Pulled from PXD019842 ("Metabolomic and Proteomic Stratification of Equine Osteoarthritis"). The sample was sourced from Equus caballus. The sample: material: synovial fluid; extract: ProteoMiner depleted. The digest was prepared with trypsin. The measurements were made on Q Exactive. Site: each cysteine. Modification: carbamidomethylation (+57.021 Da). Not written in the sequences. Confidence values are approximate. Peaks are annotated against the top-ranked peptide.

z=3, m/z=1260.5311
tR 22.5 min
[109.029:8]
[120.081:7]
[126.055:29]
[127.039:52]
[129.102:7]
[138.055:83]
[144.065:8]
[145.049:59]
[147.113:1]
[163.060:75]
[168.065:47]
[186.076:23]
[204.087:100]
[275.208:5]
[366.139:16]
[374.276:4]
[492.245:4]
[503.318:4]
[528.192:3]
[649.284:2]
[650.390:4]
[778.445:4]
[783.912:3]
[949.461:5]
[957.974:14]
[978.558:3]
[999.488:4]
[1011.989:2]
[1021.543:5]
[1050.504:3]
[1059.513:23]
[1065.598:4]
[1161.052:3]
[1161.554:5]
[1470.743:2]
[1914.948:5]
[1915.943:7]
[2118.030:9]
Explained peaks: y(1)+ +K = 147.113, y(2)+ +K = 275.208, y(3)+ +V = 374.276, y(4)+ +E = 503.318, y(5)+ +F = 650.390, y(6)+ +Q = 778.445, y(8)+ +SI = 978.558, y(9)+ +S = 1065.598, b(6)+ = 649.284, y(1)-H2O+ = 129.102, HexNAc fragment oxonium = 138.055, HexNAc fragment oxonium = 144.065, HexNAc-2H2O oxonium = 168.065, HexNAc-H2O oxonium = 186.076, HexNAc oxonium = 204.087, HexHexNAc oxonium = 366.139, Hex2HexNAc oxonium = 528.192, Y0++ = 957.974, Y1++ = 1059.513, Y2++ = 1161.052, Y0+ = 1914.948, Y1+ = 2118.030, Imm-F = 120.081, Y2++ 13C = 1161.554, Y0+ 13C = 1915.943
Top hit: FSDGLESN[Glycan:HexNAc2Hex9]SSIQFEVKK, 90%
Chemical formula: C154H247N23O85
Error: +0.1 ppm
Share of listed intensity explained: 61%
Cleavages seen: 9 of 16
Protein's organism: Equus caballus
Measured neutral mass: 3778.571 Da